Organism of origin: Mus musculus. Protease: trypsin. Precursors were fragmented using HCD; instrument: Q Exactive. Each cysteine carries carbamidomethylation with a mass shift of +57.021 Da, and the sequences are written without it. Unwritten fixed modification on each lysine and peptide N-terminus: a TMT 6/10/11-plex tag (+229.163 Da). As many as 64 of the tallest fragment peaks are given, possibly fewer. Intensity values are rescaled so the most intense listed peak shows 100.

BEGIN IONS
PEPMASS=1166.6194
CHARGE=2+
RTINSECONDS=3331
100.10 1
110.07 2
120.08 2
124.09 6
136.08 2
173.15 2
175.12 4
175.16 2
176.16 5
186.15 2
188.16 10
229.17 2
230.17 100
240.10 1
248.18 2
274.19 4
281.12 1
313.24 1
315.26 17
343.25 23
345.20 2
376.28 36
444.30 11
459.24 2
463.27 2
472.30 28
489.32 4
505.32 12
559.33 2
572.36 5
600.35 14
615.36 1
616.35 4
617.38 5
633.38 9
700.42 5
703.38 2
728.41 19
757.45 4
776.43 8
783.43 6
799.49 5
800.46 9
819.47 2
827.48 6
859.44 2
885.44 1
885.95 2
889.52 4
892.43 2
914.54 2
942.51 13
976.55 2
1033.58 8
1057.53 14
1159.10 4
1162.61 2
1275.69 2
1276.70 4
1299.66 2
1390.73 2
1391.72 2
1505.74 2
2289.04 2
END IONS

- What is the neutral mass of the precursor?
  Using (m/z − 1.00728) × 2, the mass is 2331.224 Da.

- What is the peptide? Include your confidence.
  LEQQVDDLEGSLE(me)QEK
Estimated probability: 0.90
Lower-ranked matches: none close

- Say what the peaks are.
  cleaved tag	230.17
a1	315.26
b1	343.25
y1	376.28
a2	444.30
b2	472.30
y2	505.32
a3	572.36
b3	600.35
y3-H2O	615.36
y3-NH3	616.35
y3	633.38
a4	700.42
b4	728.41
y4	776.43
a5	799.49
b5	827.48
y5	889.52
b6	942.51
y6	976.55
y7	1033.58
b7	1057.53
y8	1162.61
y9	1275.69
b9	1299.66
y10	1390.73
y10+i	1391.72
y11	1505.74

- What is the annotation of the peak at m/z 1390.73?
  Peak m/z 1390.73 -> y10: the last 10 residues (DLEGSLEQEK), charge 1+.

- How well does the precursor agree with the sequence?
  By calculation the m/z is 1166.6178, which means an error of +1.3 ppm.